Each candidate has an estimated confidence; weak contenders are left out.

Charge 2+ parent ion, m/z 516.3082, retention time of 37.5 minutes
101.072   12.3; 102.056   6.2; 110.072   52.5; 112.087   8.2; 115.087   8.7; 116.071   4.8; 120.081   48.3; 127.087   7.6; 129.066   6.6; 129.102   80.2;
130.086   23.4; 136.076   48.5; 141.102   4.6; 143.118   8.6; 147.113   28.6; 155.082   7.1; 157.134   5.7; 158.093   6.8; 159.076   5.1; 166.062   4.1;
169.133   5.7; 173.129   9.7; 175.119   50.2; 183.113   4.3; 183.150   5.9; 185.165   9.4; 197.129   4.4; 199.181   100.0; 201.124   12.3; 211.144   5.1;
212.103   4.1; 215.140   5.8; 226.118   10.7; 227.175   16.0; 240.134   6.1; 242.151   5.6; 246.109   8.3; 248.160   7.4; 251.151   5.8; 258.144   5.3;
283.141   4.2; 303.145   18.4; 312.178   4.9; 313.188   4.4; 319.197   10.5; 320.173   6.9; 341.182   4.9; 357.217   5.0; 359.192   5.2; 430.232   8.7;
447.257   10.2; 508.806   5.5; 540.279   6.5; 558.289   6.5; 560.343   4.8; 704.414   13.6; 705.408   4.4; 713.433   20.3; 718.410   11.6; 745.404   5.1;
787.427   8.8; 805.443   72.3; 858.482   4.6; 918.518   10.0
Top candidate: IISGTLQATK
Confidence: almost certain
Theoretical neutral mass: 1030.6023 Da | Matched intensity: 47% | Backbone bonds with an ion: 8 of 9 | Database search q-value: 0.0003 | From protein: PH and SEC7 domain-containing protein 3 (PSD3, Q9NYI0) | Precursor neutral mass: 1030.602 Da | Order not fixed by the main ion series: G4-T5
Peak identities: 147.113 -> y1; 248.160 -> y2; 319.197 -> y3; 447.257 -> y4; 560.343 -> y5; 718.410 -> y7; 805.443 -> y8; 918.518 -> y9; 227.175 -> b2; 129.102 -> y1-H2O; 130.086 -> y1-NH3; 430.232 -> y4-NH3; 787.427 -> y8-H2O; 199.181 -> a2; 240.134 -> int. ISG-H2O; 246.109 -> int. SGT; 258.144 -> int. ISG; 313.188 -> int. LQA; 359.192 -> int. ISGT; 101.072 -> imm(Q)

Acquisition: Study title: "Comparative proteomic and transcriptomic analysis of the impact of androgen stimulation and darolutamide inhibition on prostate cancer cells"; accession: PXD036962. Organism of origin: Homo sapiens. Protein digestion was performed with trypsin. Precursors were fragmented using HCD; instrument: Q Exactive Plus.